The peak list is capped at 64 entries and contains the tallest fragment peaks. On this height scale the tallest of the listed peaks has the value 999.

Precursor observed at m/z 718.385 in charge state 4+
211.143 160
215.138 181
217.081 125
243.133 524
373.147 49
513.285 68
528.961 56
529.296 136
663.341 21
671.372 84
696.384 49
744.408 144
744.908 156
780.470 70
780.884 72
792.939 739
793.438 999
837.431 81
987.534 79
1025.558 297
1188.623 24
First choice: SELTKIEVSPLLDAWYPEKPINKAE
Certainty: highly likely
Modifications: none; Source protein: DUF469 domain-containing protein (PP_2099, Q88L36)
Explained peaks: {"671.372": "y6", "1025.558": "y9", "513.285": "y9++", "1188.623": "y10", "780.884": "y13++", "837.431": "y14++", "217.081": "b2", "987.534": "b9", "373.147": "internal DAW"}

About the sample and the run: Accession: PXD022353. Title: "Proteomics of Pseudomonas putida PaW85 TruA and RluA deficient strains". Source organism: Pseudomonas putida KT2440. The protein sample was treated with trypsin for digestion. MS instrument: LTQ Orbitrap XL.